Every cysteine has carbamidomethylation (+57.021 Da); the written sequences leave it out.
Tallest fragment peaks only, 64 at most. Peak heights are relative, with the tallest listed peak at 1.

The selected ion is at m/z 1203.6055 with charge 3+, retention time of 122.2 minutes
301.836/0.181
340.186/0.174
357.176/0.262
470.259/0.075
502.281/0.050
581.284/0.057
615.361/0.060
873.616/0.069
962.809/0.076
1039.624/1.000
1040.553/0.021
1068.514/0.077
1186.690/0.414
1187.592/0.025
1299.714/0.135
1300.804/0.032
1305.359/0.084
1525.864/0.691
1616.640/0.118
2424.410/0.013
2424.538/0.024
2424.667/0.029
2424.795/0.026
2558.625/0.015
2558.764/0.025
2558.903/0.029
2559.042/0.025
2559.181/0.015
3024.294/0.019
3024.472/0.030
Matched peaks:
- y4, 502.281
- y5 +L, 615.361
- y9, 1039.624
- y10 +F, 1186.690
- y13 +PEL, 1525.864
- b3 +LEN, 357.176
- b4 +L, 470.259
- b11, 1068.514
- b6-17, 581.284
- int. PEL, 340.186
Interpretation: LENLGAGDQGIMFGYATDETPELFPLTLLFAHK
ID confidence: 0.90
Modifications: none
Molecular formula: C166H250N38O50S
Precursor error: +1.1 ppm
Explained intensity: 74%
Bond coverage: 8 of 32
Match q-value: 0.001
Protein's organism: Sordaria macrospora

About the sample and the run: The sample originates from Sordaria macrospora. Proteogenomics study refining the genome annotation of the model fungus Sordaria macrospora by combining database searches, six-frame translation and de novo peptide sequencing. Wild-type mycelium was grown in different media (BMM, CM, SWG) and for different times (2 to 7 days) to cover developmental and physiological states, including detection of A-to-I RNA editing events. Sample details: strain: R19027 (wild type); genotype: wild type; genome: PRJNA391581; material: mycelium; time: 7 days; medium: BMM liquid medium; method: trypsin digestion, pH 8. Proteins were subjected to digestion with trypsin.